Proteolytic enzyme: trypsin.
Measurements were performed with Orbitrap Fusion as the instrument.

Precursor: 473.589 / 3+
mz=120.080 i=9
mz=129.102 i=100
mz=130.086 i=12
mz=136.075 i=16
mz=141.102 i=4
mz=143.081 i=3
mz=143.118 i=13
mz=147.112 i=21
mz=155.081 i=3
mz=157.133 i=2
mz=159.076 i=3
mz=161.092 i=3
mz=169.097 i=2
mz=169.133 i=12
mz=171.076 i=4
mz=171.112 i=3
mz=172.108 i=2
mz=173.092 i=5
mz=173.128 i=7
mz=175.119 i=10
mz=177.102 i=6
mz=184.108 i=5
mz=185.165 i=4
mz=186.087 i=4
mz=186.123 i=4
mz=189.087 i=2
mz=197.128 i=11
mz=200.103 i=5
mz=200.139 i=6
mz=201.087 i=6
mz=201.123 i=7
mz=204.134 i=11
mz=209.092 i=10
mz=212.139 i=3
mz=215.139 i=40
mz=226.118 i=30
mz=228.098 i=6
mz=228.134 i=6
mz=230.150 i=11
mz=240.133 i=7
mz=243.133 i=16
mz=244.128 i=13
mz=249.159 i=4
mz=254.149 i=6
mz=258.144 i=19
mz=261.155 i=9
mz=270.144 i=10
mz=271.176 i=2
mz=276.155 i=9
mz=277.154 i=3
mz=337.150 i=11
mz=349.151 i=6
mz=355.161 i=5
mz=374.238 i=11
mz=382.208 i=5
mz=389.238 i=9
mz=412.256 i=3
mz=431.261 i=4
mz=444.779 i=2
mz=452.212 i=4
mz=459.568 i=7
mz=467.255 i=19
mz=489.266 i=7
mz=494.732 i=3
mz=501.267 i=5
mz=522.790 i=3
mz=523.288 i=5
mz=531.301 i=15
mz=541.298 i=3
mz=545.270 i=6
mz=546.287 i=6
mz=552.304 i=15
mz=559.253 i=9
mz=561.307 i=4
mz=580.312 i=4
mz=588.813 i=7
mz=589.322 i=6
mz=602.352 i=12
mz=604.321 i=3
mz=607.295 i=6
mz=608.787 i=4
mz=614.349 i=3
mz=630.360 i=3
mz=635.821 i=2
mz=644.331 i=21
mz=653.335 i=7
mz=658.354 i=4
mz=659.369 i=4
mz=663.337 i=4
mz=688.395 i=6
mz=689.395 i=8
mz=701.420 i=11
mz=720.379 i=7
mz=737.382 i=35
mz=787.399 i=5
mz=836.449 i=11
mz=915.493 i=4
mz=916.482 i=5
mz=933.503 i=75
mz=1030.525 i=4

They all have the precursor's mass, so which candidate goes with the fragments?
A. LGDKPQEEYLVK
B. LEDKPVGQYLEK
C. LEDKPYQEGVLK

Chosen: B (LEDKPVGQYLEK). Match counts for b and y ions: 3 for A, 13 for B and 8 for C.

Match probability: 99%
Peak identities: y1-H2O (129.10) | y1-NH3 (130.09) | Imm-Y (136.08) | y1 (147.11) | a2 (215.14) | b2 (243.13) | int. PVG (254.15) | y2-H2O (258.14) | y2 (276.16) | int. GQY (349.15) | int. PVGQ (382.21) | y3 (389.24) | y8^2 (467.26) | y9-NH3^2 (522.79) | y9^2 (531.30) | int. PVGQY (545.27) | y4 (552.30) | y10^2 (588.81) | y11-H2O^2 (644.33) | y11^2 (653.34) | int. PVGQYL (658.35) | y5-NH3 (663.34) | y6 (737.38) | y7 (836.45) | y8-H2O (915.49) | y8-NH3 (916.48) | y8 (933.50) | b9 (1030.53)